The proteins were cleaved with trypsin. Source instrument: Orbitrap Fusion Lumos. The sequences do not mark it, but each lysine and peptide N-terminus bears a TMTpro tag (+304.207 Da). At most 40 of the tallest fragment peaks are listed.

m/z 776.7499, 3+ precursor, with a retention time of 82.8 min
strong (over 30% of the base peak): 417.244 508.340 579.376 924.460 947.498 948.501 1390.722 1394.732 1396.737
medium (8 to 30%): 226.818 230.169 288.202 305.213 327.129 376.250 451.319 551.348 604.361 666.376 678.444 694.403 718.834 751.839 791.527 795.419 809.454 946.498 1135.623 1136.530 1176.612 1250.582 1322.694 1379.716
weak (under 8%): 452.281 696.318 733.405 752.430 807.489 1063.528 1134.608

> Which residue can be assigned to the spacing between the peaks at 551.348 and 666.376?
They sit 115.028 apart, and that matches aspartate (D) (residue mass 115.027).

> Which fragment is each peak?
451.319 [y1+ +K], 508.340 [y2+ +G], 579.376 [y3+ +A], 678.444 [y4+ +V], 791.527 [y5+ +L], 452.281 [b1+ +F], 551.348 [b2+ +V], 666.376 [b3+ +D], 795.419 [b4+ +E], 924.460 [b5+ +E], 1136.530 [b7+ +PD], 1250.582 [b8+ +N], 327.129 [internal-PDN], 305.213 [cleaved tag]

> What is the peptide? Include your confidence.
{"FVDEEPDNWTLVAGK": "99%"}

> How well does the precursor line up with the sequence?
That is an error of -0.7 ppm, since the calculated m/z is 776.7504.